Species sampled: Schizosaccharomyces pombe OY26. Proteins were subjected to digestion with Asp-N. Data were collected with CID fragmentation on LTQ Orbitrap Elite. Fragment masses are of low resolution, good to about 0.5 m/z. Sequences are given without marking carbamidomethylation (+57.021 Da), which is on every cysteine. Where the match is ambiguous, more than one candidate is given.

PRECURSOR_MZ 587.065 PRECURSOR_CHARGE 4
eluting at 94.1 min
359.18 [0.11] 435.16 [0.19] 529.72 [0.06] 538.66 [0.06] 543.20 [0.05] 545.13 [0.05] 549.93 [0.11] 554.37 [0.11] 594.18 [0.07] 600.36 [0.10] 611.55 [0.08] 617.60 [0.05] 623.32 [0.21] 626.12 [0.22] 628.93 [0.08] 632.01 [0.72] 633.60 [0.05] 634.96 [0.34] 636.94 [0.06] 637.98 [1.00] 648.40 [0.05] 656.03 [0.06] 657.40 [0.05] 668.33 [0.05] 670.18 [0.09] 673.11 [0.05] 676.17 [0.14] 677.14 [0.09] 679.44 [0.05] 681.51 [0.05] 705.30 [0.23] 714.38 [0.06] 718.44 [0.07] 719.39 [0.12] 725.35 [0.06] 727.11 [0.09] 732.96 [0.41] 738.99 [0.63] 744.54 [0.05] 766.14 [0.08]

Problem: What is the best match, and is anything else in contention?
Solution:
1. DGFDPRGNIKVLFATNRPNTL	secure

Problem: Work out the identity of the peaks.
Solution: y17+++ = 637.98; b20+++ = 738.99; b17+++ = 634.96; b19+++ = 705.30; y11++ = 623.32; b4+ = 435.16; y18+++ = 676.17; y5+ = 600.36; b6-H2O+ or y18-H2O+++ = 670.18; b14++ = 766.14; y6+ = 714.38

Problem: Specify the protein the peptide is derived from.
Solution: 26S proteasome regulatory subunit 7 homolog (rpt1, O42931), residues 311 to 331.

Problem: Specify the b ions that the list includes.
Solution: b4, b14, b17, b19 and b20.